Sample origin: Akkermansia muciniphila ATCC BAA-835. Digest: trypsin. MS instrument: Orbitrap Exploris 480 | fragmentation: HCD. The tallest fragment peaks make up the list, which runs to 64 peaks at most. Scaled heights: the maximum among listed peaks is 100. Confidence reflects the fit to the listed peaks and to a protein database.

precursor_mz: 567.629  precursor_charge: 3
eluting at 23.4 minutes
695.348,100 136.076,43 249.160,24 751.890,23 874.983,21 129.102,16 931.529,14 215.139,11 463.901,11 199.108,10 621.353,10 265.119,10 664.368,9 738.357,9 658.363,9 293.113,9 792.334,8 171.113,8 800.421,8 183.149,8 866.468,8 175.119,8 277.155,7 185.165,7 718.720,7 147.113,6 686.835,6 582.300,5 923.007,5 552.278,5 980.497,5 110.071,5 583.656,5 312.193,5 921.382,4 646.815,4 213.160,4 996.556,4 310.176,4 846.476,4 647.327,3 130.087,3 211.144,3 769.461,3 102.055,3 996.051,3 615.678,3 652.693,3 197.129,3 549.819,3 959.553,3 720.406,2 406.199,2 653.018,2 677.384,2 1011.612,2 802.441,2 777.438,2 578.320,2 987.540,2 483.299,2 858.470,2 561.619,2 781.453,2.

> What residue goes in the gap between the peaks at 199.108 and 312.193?
The gap equals 113.085 and corresponds to leucine or isoleucine (L/I), which has a residue mass of 113.084.

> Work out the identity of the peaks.
102.055: immonium E, 171.113: a2, 175.119: y1, 199.108: b2, 312.193: b3, 463.901: y12(3+), 582.300: y10(2+), 646.815: y11(2+), 686.835: y12-NH3(2+), 695.348: y12(2+), 751.890: y13(2+), 800.421: y14(2+)

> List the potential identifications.
TPLPENTRDNALGFR (prob. 99%)
Apparently also in the isolation window: LYELGGTRKGLVNKWNQYK, 4+, precursor 567.56. Ions: 147.113: y1, 277.155: b2, 310.176: y2, 406.199: b3, 552.278: y4, 738.357: y5, 980.497: y7